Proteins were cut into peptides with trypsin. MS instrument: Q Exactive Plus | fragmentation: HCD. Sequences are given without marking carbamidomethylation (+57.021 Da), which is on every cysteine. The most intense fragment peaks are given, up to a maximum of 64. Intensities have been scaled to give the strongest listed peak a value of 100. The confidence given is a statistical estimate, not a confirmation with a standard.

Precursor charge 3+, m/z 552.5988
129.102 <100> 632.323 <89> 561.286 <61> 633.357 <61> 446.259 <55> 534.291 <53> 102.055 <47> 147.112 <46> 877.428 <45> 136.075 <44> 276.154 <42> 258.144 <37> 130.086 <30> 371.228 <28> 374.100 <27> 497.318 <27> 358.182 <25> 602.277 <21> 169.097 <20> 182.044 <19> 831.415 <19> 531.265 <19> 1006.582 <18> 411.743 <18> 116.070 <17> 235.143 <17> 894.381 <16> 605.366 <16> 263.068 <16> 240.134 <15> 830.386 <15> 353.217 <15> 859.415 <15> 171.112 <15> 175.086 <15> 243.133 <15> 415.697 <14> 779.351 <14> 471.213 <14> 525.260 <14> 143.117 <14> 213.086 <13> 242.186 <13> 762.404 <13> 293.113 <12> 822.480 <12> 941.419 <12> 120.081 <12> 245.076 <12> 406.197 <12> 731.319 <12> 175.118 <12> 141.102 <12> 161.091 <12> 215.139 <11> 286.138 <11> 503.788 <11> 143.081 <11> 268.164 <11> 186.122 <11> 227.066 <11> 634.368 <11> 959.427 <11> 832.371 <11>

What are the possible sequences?
KLEYVEDM[Oxidation]ADGIEK
Probability correct: 0.99

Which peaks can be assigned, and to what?
imm(E) 102.055, y1-H2O 129.102, y1-NH3 130.086, imm(Y) 136.075, GI-CO internal 143.117, y1 147.112, GI internal 171.112, LE-CO internal 215.139, ED-H2O internal 227.066, b2 242.186, LE internal 243.133, ED internal 245.076, y2-H2O 258.144, DM[Oxidation] internal 263.068, y2 276.154, DGI internal 286.138, EY internal 293.113, b3-H2O 353.217, b3 371.228, LEY internal 406.197, y4 446.259, precursor-CH4SO+++ 531.265, b4 534.291, y5 561.286, a5 605.366, y6 632.323, b5 633.357, b6 762.404, y7 779.351, y8-CH4SO 830.386, b7-H2O 859.415, b7 877.428, y8 894.381, y9-CH4SO 959.427

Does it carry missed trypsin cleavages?
Missed cleavage count: 1; located after K1.